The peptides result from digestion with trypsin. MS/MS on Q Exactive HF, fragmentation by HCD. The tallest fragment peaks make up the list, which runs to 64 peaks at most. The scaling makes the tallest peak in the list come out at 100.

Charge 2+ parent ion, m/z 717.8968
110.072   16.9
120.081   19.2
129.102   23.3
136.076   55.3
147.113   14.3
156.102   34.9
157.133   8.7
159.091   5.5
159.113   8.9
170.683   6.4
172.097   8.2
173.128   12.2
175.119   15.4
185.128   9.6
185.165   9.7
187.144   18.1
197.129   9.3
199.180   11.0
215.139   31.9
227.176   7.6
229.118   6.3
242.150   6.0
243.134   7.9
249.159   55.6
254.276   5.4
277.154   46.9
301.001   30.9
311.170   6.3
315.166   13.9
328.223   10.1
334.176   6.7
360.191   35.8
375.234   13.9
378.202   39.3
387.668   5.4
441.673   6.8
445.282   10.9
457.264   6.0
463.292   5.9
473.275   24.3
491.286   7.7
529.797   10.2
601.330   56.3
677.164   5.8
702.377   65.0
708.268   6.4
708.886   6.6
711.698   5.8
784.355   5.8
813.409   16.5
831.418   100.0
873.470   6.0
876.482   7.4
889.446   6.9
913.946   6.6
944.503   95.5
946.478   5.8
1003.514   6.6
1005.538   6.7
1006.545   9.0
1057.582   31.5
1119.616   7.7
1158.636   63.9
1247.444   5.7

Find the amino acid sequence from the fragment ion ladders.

Precursor (2+) at m/z 717.8968: neutral mass 1433.779 Da.

y ions read from the C-terminal end; the starting point is water plus a proton (19.018):
y1 175.119: +156.101 = R
y? 375.234: +200.115 = a gap, perhaps L/I + S, or T + V
y? 601.330: +226.096 = a gap, perhaps E + P
y? 702.377: +101.047 = T
y? 831.418: +129.041 = E
y? 944.503: +113.085 = L/I
y? 1057.582: +113.079 = L/I
y? 1158.636: +101.054 = T
Going from the last y ion to the whole peptide (MH+): 276.15 = a gap, perhaps L/I + Y

b series, read from the N-terminus, beginning at a proton (1.007):
b2 277.154: +276.147 = a gap, perhaps L/I + Y
b3 378.202: +101.048 = T
b4 491.286: +113.084 = L/I

So far the sequence reads {276.147}TLLET{226.096}{200.115}R, with masses in place of the unread parts. I and L are not distinguished.

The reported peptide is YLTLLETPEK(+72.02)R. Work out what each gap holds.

- YL: calculated 276.147, observed 276.147
- PE: calculated 226.095, observed 226.096
- K(+72.02): calculated 200.116, observed 200.115
Its calculated mass is 1433.777 Da, and the precursor gives 1433.779.

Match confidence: strong
Fragment annotation:
m/z 136.076: immonium Y
m/z 175.119: y1
m/z 187.144: int. LT-CO
m/z 197.129: int. LT-H2O
m/z 199.180: int. LL-CO
m/z 215.139: int. LT
m/z 227.176: int. LL
m/z 243.134: int. LE
m/z 249.159: a2
m/z 277.154: b2
m/z 328.223: int. LTL
m/z 360.191: b3-H2O
m/z 375.234: y2
m/z 378.202: b3
m/z 457.264: int. TLLE
m/z 463.292: a4
m/z 473.275: b4-H2O
m/z 491.286: b4
m/z 601.330: y4
m/z 702.377: y5
m/z 708.886: parent-H2O^2+
m/z 813.409: y6-H2O
m/z 831.418: y6
m/z 944.503: y7
m/z 1057.582: y8
m/z 1158.636: y9